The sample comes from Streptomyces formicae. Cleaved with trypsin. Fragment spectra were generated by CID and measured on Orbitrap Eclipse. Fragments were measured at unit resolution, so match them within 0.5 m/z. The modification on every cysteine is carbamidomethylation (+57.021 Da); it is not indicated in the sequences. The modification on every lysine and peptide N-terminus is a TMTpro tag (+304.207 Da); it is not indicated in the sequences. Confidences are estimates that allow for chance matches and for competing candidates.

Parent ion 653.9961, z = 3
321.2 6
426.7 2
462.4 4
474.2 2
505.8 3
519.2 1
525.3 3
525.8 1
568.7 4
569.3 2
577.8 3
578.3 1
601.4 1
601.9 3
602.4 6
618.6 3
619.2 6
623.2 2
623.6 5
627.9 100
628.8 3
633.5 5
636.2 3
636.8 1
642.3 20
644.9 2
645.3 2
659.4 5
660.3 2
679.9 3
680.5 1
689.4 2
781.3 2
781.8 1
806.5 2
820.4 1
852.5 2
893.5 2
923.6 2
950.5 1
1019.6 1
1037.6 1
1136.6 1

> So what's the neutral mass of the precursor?
Computed: 1958.966 Da. Method: (m/z − 1.00728) × 3.

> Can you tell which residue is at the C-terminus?
Arginine, symbol R.

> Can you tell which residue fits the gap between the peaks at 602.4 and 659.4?
A gap of 57.0 fits glycine (G), residue mass 57.0.

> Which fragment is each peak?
{"y6": 602.4, "y7 +G": 659.4, "y8 +F": 806.5, "y10 +GS": 950.5, "y11 +S": 1037.6, "b6": 923.6, "b9++ +SGS": 577.8, "b11++ +FG": 679.9, "b8-H2O++": 525.3, "b9-H2O++": 568.7, "y7-NH3 or b10-H2O++": 642.3, "y7 isotope": 660.3}

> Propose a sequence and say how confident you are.
TPEGYASGSFGPTTAGR, 0.99

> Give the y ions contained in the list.
y6, y7, y8, y10 and y11.

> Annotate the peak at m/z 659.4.
Identity of m/z 659.4: y7 - the last 7 residues (GPTTAGR), charge 1+.

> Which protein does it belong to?
Fumarate hydratase class I (J4032_05645, A0ABY3WFX1), residues 430 to 446 (other genes whose proteins hold it: 1).

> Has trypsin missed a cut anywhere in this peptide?
No, none.